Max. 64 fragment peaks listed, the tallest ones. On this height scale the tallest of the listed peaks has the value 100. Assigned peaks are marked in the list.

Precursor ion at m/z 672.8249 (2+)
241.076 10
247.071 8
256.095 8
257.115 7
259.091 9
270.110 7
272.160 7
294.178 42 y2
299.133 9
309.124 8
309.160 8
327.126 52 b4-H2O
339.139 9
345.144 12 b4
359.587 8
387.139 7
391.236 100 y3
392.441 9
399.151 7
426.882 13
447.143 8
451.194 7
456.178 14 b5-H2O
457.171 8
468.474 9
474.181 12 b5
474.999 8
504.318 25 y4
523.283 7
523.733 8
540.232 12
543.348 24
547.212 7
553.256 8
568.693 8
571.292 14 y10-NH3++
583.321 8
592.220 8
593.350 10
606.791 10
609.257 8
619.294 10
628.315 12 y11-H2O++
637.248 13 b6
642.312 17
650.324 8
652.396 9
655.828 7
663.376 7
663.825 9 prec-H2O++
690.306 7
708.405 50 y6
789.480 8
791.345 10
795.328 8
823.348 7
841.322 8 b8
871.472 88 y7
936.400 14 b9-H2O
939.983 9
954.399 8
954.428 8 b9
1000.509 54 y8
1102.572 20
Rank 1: ADGTEYGFLPFK (confidence 0.99)
Mods: none | Elemental formula: C64H89N13O19 | Matched intensity: 55% | Backbone bonds with an ion: 6 of 11 | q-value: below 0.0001 | Organism: Brucella abortus | Precursor neutral mass: 1343.635 Da | Residues whose order the peaks leave open: A1-T4, G7-F8, F11-K12

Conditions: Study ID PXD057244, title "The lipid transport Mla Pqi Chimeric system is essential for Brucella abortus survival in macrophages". This one is from Brucella abortus. Recorded for this sample: material: cell lysate; extract: Strep-tag affinity pull-down of MpcA (MagStrep XT beads). Peptides were generated by digestion with trypsin. Instrument | timsTOF Pro.